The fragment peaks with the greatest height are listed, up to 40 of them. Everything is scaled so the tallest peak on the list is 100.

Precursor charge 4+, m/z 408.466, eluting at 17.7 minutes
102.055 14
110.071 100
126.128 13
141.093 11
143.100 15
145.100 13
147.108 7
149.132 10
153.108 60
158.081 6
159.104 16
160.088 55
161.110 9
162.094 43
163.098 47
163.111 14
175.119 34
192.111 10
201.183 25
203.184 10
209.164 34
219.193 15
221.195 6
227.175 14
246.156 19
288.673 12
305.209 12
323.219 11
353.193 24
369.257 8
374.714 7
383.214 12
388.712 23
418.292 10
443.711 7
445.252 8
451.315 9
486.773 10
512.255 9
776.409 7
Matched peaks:
y1 +R	175.119
y2 +A	246.156
y3 +H	383.214
y3(2+)	192.111
y4 +E	512.255
b2(2+) +(itraq8)-RD	288.673
b3(2+) +Q(deam)	353.193
b4 +A	776.409
b4(2+)	388.712
b5(2+) +L	445.252
b6-H2O(2+)	486.773
imm E	102.055
imm H	110.071
intact tag	305.209
Proposed sequence: (itraq8)-RDQ(deam)ALTEEHAR
Conf.: firm
Runners-up: none
Mods: an iTRAQ 8-plex tag on the N-terminus and deamidation on Q3
Molecular formula: C60[13C]7H111N22[15N]O24
Calculated mass: 1629.8378 Da
Intensity explained: 38%
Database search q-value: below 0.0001
Source protein: Alpha-actinin-1 (ACTN1, P12814)
Protein's organism: Homo sapiens
Order not fixed by the main ion series: R1-D2, T6-E7

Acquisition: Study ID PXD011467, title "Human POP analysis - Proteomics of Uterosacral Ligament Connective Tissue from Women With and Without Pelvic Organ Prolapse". Sample organism: Homo sapiens. The sample: material: uterosacral ligament connective tissue. Proteolysis: trypsin. The spectra were recorded on Q Exactive.